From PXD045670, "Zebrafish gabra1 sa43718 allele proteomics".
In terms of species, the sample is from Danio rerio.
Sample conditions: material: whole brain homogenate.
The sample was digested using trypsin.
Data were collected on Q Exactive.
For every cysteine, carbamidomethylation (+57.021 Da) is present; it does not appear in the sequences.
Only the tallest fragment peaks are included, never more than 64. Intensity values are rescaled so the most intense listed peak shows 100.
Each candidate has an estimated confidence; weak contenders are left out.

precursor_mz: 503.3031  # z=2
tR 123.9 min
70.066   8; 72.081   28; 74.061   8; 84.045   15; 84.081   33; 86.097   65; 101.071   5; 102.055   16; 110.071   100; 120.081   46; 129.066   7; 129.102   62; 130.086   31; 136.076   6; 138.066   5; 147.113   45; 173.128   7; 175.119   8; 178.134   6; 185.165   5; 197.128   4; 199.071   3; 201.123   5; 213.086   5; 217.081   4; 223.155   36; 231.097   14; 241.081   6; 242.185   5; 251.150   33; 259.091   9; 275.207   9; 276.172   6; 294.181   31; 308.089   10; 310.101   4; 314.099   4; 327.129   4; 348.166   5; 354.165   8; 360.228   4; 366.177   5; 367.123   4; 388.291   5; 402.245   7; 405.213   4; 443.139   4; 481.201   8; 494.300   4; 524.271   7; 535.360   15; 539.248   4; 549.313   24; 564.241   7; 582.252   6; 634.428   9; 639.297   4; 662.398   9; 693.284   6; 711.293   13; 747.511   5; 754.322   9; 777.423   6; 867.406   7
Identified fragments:
86.097 → immonium L/I
129.102 → y1-H2O
120.081 → immonium F
147.113 → y1
84.081 → immonium K-NH3
130.086 → y1-NH3
72.081 → immonium V
102.055 → a1
535.360 → y4
84.045 → immonium E-H2O
231.097 → a2
275.207 → y2
634.428 → y5
259.091 → b2
354.165 → b3-H2O
241.081 → b2-H2O
747.511 → y6
388.291 → y3
360.228 → internal-LVF
494.300 → parent-H2O++
Proposed peptide: EELVFLKK
Estimated probability: 0.99
Other contenders: n/a
Formula: C48H80N10O13; Error: +1.0 ppm; Explained intensity: 49%; Cleavages seen: 6 of 7; Measured neutral mass: 1004.592 Da; Stretches of unproven order: none